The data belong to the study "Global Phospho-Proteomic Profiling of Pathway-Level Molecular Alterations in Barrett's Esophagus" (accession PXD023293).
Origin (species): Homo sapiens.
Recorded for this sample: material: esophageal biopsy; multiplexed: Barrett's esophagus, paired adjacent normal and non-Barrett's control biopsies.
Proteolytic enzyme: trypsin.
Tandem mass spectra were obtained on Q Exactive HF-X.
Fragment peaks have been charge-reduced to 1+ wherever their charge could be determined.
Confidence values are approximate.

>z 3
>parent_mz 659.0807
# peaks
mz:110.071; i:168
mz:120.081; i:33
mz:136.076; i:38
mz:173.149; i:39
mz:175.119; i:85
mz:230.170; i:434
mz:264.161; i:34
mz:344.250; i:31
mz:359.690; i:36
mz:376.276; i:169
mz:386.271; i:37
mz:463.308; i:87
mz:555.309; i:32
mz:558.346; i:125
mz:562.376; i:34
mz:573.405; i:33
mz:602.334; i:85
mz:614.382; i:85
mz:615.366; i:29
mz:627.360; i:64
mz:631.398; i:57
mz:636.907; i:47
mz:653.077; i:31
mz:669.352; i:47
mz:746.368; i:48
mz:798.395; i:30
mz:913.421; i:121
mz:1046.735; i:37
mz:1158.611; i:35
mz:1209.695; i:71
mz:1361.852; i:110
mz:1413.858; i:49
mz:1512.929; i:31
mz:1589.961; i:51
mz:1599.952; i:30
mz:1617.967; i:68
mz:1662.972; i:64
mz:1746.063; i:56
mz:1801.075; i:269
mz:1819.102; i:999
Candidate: (+229.16)-RIDTNLNK(+229.16)VSK(+229.16), very strong, 99%
Modified residues: a TMT 6/10/11-plex tag on the N-terminus, a TMT 6/10/11-plex tag on K8 and a TMT 6/10/11-plex tag on K11; Molecular formula: C78[13C]12H158N21[15N]3O24; Calculated monoisotopic mass: 1974.2194 Da; Mass error: +0.4 ppm; Intensity explained: 29%; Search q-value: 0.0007; Observed mass: 1974.220 Da; Stretches of unproven order: I2-D3, T4-K8
Peak annotations: 230.170 tag ion | 376.276 y1 | 386.271 b1 | 463.308 y2 | 562.376 y3 | 614.382 b3 | 653.077 p-18^3 | 1361.852 y8 | 1413.858 b8 | 1512.929 b9 | 1589.961 y10 | 1599.952 b10